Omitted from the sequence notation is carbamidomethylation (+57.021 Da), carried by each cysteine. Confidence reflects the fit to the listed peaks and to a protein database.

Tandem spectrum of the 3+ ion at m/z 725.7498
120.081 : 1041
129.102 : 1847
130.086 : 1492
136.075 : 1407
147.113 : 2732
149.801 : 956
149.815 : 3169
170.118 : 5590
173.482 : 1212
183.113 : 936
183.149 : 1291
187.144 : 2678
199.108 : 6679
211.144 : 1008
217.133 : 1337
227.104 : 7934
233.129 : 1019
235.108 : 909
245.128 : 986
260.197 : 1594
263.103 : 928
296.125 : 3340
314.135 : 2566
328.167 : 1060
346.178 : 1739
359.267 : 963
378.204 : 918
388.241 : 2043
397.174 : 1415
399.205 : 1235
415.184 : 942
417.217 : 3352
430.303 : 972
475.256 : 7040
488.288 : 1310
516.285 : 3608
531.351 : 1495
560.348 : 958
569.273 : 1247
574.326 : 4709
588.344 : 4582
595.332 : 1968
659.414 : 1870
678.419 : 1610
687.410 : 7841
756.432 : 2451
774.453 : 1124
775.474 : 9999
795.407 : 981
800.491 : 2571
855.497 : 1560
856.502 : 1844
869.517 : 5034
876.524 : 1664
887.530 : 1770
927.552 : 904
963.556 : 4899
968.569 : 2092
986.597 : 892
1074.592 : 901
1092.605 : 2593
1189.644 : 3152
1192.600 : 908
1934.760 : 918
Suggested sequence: LPYK(+86.04)VLSVPESTPFTAVLK - 0.90
Mass error: +1.7 ppm
Intensity explained: 77%
Bonds covered: 16 of 18
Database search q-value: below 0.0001
Order taken from the database: L1-P2, Y3-K4
Peak labels: 147.113 -> y1 +K | 260.197 -> y2 +L | 359.267 -> y3 +V | 430.303 -> y4 +A | 531.351 -> y5 +T | 678.419 -> y6 +F | 775.474 -> y7 +P | 388.241 -> y7++ | 876.524 -> y8 +T | 963.556 -> y9 +S | 1092.605 -> y10 +E | 1189.644 -> y11 +P | 595.332 -> y11++ | 211.144 -> b2 +LP | 588.344 -> b4 +YK(+86.04) | 687.410 -> b5 +V | 800.491 -> b6 +L | 887.530 -> b7 +S | 986.597 -> b8 +V | 129.102 -> y1-H2O | 130.086 -> y1-NH3 | 1074.592 -> y10-H2O | 869.517 -> b7-H2O | 183.149 -> a2 | 560.348 -> a4 | 659.414 -> a5 | 199.108 -> int TP | 217.133 -> int PF-CO | 227.104 -> int PE | 245.128 -> int PF | 296.125 -> int PES-H2O | 314.135 -> int PES | 328.167 -> int TPF-H2O | 346.178 -> int TPF | 378.204 -> int YK(+86.04) | 415.184 -> int PEST | 417.217 -> int PFTA | 475.256 -> int PYK(+86.04) | 516.285 -> int PFTAV | 574.326 -> int PYK(+86.04)V | 120.081 -> imm. F | 136.075 -> imm. Y

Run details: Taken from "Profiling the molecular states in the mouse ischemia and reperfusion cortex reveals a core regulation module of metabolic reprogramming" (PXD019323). The sample was sourced from Mus musculus. The peptides result from digestion with trypsin. Peptides were fragmented with HCD and the spectra were recorded on Q Exactive Plus.